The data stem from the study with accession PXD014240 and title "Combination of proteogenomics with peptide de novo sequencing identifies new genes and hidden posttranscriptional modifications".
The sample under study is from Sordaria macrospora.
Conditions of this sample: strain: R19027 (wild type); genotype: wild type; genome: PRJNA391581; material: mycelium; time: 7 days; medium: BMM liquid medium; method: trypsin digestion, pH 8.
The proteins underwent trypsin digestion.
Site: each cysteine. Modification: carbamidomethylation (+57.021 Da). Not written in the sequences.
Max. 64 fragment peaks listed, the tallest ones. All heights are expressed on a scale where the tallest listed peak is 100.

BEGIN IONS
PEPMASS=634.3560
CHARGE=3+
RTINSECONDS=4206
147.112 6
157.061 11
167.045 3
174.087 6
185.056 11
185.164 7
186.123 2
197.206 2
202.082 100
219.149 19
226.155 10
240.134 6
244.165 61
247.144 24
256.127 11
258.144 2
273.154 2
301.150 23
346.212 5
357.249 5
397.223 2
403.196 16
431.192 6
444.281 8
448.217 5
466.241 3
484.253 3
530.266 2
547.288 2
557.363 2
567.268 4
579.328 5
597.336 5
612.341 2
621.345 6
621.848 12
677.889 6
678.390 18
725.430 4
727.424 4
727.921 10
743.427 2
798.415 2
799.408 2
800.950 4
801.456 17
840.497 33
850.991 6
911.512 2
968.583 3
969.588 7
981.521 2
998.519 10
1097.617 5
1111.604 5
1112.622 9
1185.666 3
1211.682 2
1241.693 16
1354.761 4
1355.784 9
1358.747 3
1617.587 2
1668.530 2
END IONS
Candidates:
- SNVFVIGSEKPWISLPK: 99%
Elemental formula: C90H141N21O24; Calculated mass: 1900.0458 Da; Mass error: +0.2 ppm; Share of listed intensity explained: 68%; Backbone bonds with an ion: 13 of 16; Source protein: 40S ribosomal protein S4 (SMACR_05267, A0A8S9A292); Residues: 223-239; Taxon: Sordaria macrospora; Cleavage: one end was not made by the enzyme
What each peak is:
y1	147.112
y2	244.165
y3	357.249
y4	444.281
y5	557.363
y7	840.497
y8	968.583
y9	1097.617
y11	1241.693
y11(2+)	621.345
y12	1354.761
y12(2+)	677.889
y13(2+)	727.424
y14(2+)	800.950
b2	202.082
b3	301.150
b4	448.217
b5	547.288
y2-H2O	226.155
y6-H2O	725.430
y11-H2O(2+)	612.341
b2-NH3	185.056
b4-NH3	431.192
b5-NH3	530.266
a2	174.087
a3	273.154
VF-CO internal	219.149
EK-H2O internal	240.134
VF internal	247.144
EK internal	258.144
VFV internal	346.212
PWI internal	397.223
PWIS internal	484.253
PWISL internal	597.336